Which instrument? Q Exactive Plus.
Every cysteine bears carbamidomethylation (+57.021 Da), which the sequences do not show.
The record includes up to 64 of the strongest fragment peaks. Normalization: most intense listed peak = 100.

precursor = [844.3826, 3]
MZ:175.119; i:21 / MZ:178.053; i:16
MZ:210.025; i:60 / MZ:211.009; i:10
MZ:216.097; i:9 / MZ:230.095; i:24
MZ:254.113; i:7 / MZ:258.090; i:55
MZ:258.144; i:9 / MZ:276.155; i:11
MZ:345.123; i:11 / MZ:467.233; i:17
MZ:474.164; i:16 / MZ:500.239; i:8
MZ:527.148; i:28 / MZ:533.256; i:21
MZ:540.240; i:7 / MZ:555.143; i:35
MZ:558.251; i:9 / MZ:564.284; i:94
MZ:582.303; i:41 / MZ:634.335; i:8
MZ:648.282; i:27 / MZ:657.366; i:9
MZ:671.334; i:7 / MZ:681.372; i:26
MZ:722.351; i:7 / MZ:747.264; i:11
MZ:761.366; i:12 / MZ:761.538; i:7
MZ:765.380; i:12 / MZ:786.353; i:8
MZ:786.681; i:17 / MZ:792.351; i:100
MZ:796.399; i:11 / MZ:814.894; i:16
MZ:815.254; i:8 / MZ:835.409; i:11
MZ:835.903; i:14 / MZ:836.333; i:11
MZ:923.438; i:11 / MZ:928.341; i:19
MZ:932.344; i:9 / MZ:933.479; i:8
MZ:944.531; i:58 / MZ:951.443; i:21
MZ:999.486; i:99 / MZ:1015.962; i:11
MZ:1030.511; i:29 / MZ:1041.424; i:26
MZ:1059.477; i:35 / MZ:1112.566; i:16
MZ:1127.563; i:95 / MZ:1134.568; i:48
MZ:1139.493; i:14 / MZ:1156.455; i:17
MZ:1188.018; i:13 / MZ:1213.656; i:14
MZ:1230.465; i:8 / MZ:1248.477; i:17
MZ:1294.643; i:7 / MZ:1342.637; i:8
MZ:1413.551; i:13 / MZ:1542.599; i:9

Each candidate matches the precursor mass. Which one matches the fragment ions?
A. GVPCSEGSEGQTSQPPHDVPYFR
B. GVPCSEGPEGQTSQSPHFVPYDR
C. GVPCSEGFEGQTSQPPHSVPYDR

(A)
The number of matched b and y ions is 15 for A, 10 for B and 6 for C.

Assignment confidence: near certain
Identified fragments:
| m/z | ion |
|---|---|
| 175.119 | y(1) +R |
| 582.303 | y(4) +PYF |
| 681.372 | y(5) +V |
| 796.399 | y(6) +D |
| 467.233 | y(7)^2 +H |
| 1030.511 | y(8) +P |
| 1127.563 | y(9) +P |
| 564.284 | y(9)^2 |
| 722.351 | y(12)^2 +TSQ |
| 814.894 | y(14)^2 +GQ |
| 951.443 | y(17)^2 +GSE |
| 1015.962 | y(18)^2 +E |
| 1059.477 | y(19)^2 +S |
| 1139.493 | y(20)^2 +C |
| 1188.018 | y(21)^2 +P |
| 792.351 | y(21)^3 |
| 345.123 | int PCS |
| 474.164 | int PCSE |